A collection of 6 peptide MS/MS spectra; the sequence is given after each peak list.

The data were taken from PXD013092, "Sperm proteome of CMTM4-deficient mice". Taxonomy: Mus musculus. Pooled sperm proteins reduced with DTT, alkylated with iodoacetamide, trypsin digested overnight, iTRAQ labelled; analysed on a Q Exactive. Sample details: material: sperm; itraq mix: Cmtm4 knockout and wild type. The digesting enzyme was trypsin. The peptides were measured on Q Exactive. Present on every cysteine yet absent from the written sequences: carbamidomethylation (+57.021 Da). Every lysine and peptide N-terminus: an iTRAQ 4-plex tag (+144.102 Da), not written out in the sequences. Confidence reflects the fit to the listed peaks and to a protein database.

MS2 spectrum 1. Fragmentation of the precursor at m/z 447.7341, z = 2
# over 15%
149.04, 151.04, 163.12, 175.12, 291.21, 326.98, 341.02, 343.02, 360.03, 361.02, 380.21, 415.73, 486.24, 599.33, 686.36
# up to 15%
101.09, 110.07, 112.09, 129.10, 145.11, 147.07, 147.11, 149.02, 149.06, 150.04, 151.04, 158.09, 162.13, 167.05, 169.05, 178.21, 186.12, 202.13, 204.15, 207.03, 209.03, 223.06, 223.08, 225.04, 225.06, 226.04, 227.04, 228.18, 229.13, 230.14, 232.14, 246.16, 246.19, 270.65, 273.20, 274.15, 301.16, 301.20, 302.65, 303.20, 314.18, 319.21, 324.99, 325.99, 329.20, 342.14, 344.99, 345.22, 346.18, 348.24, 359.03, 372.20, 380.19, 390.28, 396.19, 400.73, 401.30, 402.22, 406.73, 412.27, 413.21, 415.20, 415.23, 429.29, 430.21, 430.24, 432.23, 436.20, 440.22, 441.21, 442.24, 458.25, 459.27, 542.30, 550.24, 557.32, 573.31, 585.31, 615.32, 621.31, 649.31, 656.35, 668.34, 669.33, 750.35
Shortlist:
* SGM(ox)NVAR | probable
Chemical formula: C32[13C]3H63N12[15N]O12S; Mass error: +2.9 ppm; Explained intensity: 24%; Backbone bonds with an ion: 5 of 6; Observed mass: 893.454 Da
Peak annotations: 112.09 imm(R-17); 145.11 intact tag; 158.09 y1-17; 175.12 y1; 204.15 a1; 229.13 y2-17; 230.14 y4(2+); 232.14 b1; 246.16 y2; 345.22 y3; 372.20 b3-64; 415.73 prec-64(2+); 436.20 b3; 442.24 y4-17; 459.27 y4; 486.24 b4-64; 542.30 y5-64; 550.24 b4; 585.31 b5-64; 599.33 y6-64; 621.31 a5; 649.31 b5; 656.35 b6-64

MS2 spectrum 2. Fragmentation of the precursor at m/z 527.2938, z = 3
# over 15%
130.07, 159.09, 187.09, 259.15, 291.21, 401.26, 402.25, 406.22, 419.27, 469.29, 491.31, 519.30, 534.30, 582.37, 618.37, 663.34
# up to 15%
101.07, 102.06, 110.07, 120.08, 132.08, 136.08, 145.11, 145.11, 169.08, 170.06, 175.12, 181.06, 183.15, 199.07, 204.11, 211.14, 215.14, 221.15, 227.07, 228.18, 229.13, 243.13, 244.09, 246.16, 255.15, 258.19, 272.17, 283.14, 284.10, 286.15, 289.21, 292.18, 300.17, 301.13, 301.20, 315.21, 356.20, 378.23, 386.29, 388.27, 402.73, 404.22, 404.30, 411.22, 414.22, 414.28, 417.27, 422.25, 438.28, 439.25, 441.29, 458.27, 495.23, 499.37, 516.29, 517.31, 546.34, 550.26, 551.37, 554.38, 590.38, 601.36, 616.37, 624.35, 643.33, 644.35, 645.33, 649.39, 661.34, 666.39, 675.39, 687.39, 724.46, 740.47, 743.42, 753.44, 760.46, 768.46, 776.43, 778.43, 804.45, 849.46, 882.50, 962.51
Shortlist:
* NFIVWLEDQK | secure
Chemical formula: C69[13C]6H114N16[15N]2O19; Mass error: -3.4 ppm; Explained intensity: 64%; Backbone bonds with an ion: 9 of 9; Observed mass: 1578.860 Da
Peak annotations: 101.07 imm(Q); 102.06 imm(E); 120.08 imm(F); 145.11 intact tag; 159.09 imm(W); 215.14 LE-28 internal; 243.13 LE internal; 244.09 DQ internal; 259.15 b1; 272.17 WL-28 internal; 286.15 VW internal; 291.21 y1; 300.17 WL internal; 378.23 a2; 401.26 y2-18; 402.25 y2-17; 406.22 b2; 419.27 y2; 491.31 a3; 516.29 y3-18; 519.30 b3; 534.30 y3; 590.38 a4; 618.37 b4; 645.33 y4-18; 663.34 y4; 776.43 y5; 804.45 b5; 962.51 y6

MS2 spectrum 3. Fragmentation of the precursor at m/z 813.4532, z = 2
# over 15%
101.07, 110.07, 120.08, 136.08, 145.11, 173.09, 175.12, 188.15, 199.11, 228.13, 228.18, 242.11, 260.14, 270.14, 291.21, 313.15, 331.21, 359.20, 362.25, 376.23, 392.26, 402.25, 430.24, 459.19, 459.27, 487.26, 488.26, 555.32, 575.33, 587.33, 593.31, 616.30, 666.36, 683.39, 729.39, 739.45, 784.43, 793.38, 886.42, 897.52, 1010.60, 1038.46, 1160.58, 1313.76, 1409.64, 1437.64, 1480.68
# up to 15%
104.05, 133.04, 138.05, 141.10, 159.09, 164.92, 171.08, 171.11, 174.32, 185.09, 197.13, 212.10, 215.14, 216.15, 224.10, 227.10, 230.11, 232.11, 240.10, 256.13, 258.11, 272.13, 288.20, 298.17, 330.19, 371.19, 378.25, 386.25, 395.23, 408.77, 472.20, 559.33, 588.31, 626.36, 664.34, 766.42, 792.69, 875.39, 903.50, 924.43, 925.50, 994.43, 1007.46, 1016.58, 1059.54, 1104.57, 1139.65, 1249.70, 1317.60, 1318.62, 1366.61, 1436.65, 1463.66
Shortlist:
* DVQELLTQYTK | secure
Chemical formula: C67[13C]6H120N16[15N]2O23; Mass error: +0.2 ppm; Explained intensity: 44%; Backbone bonds with an ion: 10 of 10; Observed mass: 1624.892 Da
Peak annotations: 101.07 imm(Q); 136.08 imm(Y); 145.11 intact tag; 260.14 b1; 291.21 y1; 331.21 a2; 359.20 b2; 371.19 QEL internal; 392.26 y2; 459.27 a3; 487.26 b3; 555.32 y3; 588.31 a4; 616.30 b4; 666.36 y4-17; 683.39 y4; 729.39 b5; 766.42 y5-18; 784.43 y5; 897.52 y6; 925.50 b7-18; 1010.60 y7; 1139.65 y8; 1249.70 y9-18

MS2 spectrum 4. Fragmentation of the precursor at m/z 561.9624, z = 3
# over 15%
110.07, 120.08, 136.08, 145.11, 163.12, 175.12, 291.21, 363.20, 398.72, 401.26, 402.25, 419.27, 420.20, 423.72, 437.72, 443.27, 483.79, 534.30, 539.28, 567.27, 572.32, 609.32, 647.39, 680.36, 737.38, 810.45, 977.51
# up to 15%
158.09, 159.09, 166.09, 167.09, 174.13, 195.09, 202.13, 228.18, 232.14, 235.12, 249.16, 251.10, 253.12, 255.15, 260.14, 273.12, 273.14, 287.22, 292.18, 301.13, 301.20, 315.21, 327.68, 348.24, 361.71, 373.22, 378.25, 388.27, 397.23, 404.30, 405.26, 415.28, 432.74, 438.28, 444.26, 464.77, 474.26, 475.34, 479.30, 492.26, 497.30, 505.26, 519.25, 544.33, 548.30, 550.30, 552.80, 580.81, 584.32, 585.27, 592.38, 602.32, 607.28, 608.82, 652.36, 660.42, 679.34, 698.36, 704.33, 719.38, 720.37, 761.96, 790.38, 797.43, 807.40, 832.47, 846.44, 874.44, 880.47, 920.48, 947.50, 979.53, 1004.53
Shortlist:
* SMGFIGHYLDQK | secure
Chemical formula: C71[13C]6H118N18[15N]2O20S; Mass error: -2.4 ppm; Explained intensity: 53%; Backbone bonds with an ion: 10 of 11; Observed mass: 1682.865 Da
Peak annotations: 110.07 imm(H); 120.08 imm(F); 136.08 imm(Y); 145.11 intact tag; 167.09 GH-28 internal; 195.09 GH internal; 232.14 b1; 273.14 HY-28 internal; 291.21 y1; 301.13 HY internal; 401.26 y2-18; 402.25 y2-17; 419.27 y2; 420.20 b3; 437.72 b7(2+); 474.26 y6(2+); 519.25 b8(2+); 534.30 y3; 539.28 a4; 550.30 y8-18(2+); 567.27 b4; 647.39 y4; 652.36 a5; 680.36 b5; 737.38 b6; 810.45 y5; 846.44 a7; 874.44 b7; 1004.53 y7

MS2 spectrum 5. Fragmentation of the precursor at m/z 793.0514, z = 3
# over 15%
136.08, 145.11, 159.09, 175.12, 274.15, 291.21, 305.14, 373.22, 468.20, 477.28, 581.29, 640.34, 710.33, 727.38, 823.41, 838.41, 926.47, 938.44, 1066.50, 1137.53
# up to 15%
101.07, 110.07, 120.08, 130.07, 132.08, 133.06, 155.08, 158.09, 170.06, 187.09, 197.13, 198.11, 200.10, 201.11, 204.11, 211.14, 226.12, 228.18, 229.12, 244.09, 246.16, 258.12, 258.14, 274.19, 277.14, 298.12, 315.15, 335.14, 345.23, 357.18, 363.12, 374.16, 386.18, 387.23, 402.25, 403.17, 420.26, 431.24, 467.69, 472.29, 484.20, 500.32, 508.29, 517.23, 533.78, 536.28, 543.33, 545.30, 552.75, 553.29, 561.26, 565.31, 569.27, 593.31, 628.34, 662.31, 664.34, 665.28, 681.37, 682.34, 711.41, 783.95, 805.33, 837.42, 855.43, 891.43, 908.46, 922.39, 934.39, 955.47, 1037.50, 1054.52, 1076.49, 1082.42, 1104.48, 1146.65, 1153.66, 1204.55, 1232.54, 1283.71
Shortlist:
* CYLELDQAWQAQSYGEK | secure
Chemical formula: C100[13C]6H157N25[15N]2O33S; Mass error: +1.0 ppm; Explained intensity: 63%; Backbone bonds with an ion: 16 of 16; Observed mass: 2376.132 Da
Peak annotations: 101.07 imm(Q); 136.08 imm(Y); 145.11 intact tag; 159.09 imm(W); 200.10 QA internal; 229.12 LD internal; 244.09 DQ internal; 258.12 AW internal; 274.19 y1-17; 277.14 a1; 291.21 y1; 305.14 b1; 315.15 WQ internal; 357.18 LDQ internal; 386.18 QAW internal; 402.25 y2-18; 420.26 y2; 468.20 b2; 477.28 y3; 553.29 a3; 581.29 b3; 640.34 y4; 682.34 a4; 710.33 b4; 727.38 y5; 823.41 b5; 837.42 y6-18; 838.41 y6-17; 855.43 y6; 908.46 y7-18; 926.47 y7; 938.44 b6; 955.47 y15(2+); 1037.50 y8-17; 1054.52 y8; 1066.50 b7; 1137.53 b8

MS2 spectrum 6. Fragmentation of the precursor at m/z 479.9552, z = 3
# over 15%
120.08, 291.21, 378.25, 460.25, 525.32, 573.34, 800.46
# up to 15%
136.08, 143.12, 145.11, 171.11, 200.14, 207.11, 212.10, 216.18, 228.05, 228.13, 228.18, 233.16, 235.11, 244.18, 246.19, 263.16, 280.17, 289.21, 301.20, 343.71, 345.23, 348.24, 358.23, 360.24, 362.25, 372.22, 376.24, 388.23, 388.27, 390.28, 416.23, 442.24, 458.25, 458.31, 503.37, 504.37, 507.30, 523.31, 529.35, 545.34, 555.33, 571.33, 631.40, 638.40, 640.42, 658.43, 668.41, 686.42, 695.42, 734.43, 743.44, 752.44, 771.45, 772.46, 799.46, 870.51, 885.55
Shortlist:
* VTDLLGGLFSK | secure
Chemical formula: C61[13C]6H112N14[15N]2O18; Mass error: -3.1 ppm; Explained intensity: 88%; Backbone bonds with an ion: 10 of 10; Observed mass: 1436.844 Da
Peak annotations: 120.08 imm(F); 143.12 LG-28 internal; 145.11 intact tag; 171.11 LG internal; 207.11 FS-28 internal; 216.18 a1; 228.13 LGG internal; 235.11 FS internal; 244.18 b1; 263.16 y3(2+); 291.21 y1; 345.23 b2; 360.24 y2-18; 378.25 y2; 442.24 b3-18; 460.25 b3; 507.30 y3-18; 525.32 y3; 545.34 a4; 555.33 b4-18; 573.34 b4; 638.40 y4; 658.43 a5; 668.41 b5-18; 686.42 b5; 695.42 y5; 734.43 y6-18; 743.44 b6; 752.44 y6; 800.46 b7